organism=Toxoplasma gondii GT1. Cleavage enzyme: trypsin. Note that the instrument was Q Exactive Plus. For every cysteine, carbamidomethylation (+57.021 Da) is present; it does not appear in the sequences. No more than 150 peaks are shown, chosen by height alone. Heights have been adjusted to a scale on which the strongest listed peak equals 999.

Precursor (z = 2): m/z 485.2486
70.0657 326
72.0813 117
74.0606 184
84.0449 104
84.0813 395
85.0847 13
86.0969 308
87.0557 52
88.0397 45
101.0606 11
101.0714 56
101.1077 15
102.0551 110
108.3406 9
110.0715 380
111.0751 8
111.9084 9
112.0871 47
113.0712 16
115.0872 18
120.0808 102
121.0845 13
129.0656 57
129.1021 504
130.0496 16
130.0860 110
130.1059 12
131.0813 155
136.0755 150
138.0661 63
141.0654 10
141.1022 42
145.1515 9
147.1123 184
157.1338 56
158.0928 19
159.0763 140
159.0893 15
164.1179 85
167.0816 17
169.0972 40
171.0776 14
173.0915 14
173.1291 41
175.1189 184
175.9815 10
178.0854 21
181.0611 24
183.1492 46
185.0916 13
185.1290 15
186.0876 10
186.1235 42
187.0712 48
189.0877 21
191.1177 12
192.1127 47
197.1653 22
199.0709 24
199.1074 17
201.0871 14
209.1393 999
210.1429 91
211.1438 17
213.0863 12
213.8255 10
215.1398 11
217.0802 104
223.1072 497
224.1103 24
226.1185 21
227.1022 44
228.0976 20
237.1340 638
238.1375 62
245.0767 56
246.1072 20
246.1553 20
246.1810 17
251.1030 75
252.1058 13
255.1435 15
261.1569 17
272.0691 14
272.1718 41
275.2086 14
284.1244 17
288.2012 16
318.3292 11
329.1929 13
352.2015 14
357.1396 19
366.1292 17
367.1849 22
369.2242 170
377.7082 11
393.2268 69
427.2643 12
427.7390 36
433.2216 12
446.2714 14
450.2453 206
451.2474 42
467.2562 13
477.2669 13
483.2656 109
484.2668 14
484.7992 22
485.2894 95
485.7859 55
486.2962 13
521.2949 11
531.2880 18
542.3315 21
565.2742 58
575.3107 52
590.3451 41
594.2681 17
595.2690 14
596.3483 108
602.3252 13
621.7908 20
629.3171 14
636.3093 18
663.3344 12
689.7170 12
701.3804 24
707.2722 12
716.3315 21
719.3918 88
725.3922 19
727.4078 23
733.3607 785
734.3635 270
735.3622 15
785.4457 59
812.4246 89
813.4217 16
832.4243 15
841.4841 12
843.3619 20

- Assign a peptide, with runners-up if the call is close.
  HVPADGFAR
Reliability: 99%
Next best: none

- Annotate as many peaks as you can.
  209.1393: a2; 733.3607: y7; 237.1340: b2; 110.0715: immonium H; 70.0657: immonium P; 734.3635: y7 M+1; 450.2453: y4; 175.1189: y1; 72.0813: immonium V; 120.0808: immonium F; 210.1429: a2 M+1; 393.2268: y3; 238.1375: b2 M+1; 565.2742: y5; 187.0712: AD internal; 112.0871: immonium R-NH3; 88.0397: immonium D; 451.2474: y4 M+1; 141.1022: PA-CO internal; 169.0972: PA internal; 367.1849: y7++; 716.3315: y7-NH3; 246.1553: y2; 158.0928: y1-NH3; 636.3093: y6; 284.1244: PAD internal; 211.1438: a2 M+2; 832.4243: y8; 735.3622: y7 M+2; 121.0845: immonium F M+1; 433.2216: y4-NH3; 111.0751: immonium H M+1
Looks chimeric with: SASELNPPR [z=2] - 159.0763: b2; 246.1072: b3; 272.1718: y2; 369.2242: y3; 483.2656: y4; 596.3483: y5; 725.3922: y6; 812.4246: y7